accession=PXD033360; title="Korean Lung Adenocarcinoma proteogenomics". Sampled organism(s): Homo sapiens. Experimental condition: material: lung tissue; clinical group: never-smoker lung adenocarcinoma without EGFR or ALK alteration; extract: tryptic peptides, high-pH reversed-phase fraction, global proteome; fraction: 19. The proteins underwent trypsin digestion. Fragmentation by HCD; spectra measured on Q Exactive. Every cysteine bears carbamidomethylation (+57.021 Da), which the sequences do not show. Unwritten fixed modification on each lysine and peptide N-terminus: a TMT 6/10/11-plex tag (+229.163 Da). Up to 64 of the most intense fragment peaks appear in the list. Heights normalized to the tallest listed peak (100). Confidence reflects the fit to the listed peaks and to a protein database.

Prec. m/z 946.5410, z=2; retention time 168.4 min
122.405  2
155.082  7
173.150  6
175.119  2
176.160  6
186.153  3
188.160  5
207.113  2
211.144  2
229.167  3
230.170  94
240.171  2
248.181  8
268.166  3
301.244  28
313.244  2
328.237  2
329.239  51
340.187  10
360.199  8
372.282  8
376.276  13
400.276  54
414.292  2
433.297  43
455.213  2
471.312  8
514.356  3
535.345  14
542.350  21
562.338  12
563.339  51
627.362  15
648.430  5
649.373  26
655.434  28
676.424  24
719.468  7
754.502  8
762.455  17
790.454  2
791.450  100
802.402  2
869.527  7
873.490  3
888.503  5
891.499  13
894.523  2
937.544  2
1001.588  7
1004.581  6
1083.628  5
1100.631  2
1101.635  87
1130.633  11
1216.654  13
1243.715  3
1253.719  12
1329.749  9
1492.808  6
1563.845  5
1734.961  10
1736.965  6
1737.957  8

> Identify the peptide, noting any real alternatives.
1. VAYLDPLELSEGK (0.99)

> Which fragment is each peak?
211.144 = PL internal; 230.170 = intact tag; 301.244 = a1; 329.239 = b1; 340.187 = PLE internal; 372.282 = a2; 376.276 = y1; 400.276 = b2; 433.297 = y2; 455.213 = DPLE internal; 535.345 = a3; 562.338 = y3; 563.339 = b3; 648.430 = a4; 649.373 = y4; 676.424 = b4; 762.455 = y5; 791.450 = b5; 873.490 = y6-H2O; 888.503 = b6; 891.499 = y6; 937.544 = precursor-H2O^2+; 1001.588 = b7; 1004.581 = y7; 1083.628 = y8-H2O; 1101.635 = y8; 1130.633 = b8; 1216.654 = y9; 1243.715 = b9; 1329.749 = y10; 1492.808 = y11; 1563.845 = y12

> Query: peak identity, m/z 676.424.
You are looking at b4 at m/z 676.424, which corresponds to the first 4 residues (VAYL), charge 1+.

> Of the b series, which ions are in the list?
b1, b2, b3, b4, b5, b6, b7, b8 and b9.

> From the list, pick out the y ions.
y1, y2, y3, y4, y5, y6, y7, y8, y9, y10, y11 and y12.